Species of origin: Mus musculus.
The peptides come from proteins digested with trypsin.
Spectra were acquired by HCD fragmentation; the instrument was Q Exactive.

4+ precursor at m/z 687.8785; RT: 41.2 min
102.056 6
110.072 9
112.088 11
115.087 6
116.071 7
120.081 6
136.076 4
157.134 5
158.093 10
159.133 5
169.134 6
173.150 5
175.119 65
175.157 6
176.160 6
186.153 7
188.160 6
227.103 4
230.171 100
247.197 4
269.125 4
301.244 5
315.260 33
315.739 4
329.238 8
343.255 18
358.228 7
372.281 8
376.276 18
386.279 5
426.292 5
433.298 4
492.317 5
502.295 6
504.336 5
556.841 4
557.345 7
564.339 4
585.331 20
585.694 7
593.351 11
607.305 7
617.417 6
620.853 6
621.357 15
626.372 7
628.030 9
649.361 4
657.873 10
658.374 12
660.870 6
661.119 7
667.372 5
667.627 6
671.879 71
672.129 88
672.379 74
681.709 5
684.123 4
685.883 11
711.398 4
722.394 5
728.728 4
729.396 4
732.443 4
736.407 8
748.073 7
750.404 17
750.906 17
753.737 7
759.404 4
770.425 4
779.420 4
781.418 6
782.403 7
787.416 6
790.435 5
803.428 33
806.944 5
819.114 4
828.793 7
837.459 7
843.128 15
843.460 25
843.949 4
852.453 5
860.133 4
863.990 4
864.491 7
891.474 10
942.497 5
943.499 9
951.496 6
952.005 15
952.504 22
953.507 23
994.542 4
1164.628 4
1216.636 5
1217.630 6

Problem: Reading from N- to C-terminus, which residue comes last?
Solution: Arginine, i.e. R.

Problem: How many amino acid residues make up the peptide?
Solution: Residue count: 19.

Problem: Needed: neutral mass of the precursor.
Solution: Computed: 2747.485 Da. Method: (m/z − 1.00728) × 4.

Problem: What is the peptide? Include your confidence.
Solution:
1. (+229.16)-IM(+15.99)AEK(+229.16)EEEELLRPVTTTQ(+0.98)R - 0.95

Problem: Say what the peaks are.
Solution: 175.119 is y1, 607.305 is y5, 803.428 is y7, 593.351 is y10^2, 657.873 is y11^2, 722.394 is y12^2, 753.737 is y17^3, 343.255 is b1, 782.403 is b9^2, 649.361 is b12^3, 681.709 is b13^3, 158.093 is y1-17, 942.497 is y8-17, 426.292 is b2-64, 626.372 is b4-64, 315.260 is a1, 671.879 is p-64^4, 102.056 is imm. E, 112.088 is imm. R-17, 230.171 is whole tag, 658.374 is y11^2 13C, 672.129 is p-64^4 13C, 672.379 is p-64^4 13C2